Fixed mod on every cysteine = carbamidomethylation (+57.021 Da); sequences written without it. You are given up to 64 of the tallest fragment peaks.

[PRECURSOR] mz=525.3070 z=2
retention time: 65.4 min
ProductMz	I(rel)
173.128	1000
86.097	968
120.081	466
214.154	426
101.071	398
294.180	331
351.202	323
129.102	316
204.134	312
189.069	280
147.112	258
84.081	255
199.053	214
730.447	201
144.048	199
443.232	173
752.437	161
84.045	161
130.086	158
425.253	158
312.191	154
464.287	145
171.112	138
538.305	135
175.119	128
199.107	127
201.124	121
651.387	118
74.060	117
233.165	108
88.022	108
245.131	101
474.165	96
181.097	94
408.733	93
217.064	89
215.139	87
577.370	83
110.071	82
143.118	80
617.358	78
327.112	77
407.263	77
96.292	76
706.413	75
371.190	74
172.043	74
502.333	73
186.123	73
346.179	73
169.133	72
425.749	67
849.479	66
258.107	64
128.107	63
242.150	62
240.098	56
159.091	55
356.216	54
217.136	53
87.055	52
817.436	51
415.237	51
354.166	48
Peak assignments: 147.112 y1 | 294.180 y2 | 407.263 y3 | 538.305 y4 | 651.387 y5 | 752.437 y6 | 849.479 y7 | 425.253 y7 2+ | 201.124 b2 | 129.102 y1-H2O | 130.086 y1-NH3 | 173.128 a2 | 312.191 int. IPT | 346.179 int. TIM | 443.232 int. PTIM | 74.060 imm(T) | 84.081 imm(K-NH3) | 86.097 imm(L/I) | 120.081 imm(F)
Top hit: SIPTIMIFK (99%)
PTMs: none; Monoisotopic mass: 1048.5991 Da; Precursor error: +0.3 ppm; Matched intensity: 48%; Bond coverage: 7 of 8; From protein: Thioredoxin 2 (trxC, P0AGG6); Residues: 106-114; Observed mass: 1048.599 Da

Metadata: The sample analysed here came from Escherichia coli. The protein sample was treated with trypsin for digestion. Data were collected with HCD fragmentation on Q Exactive.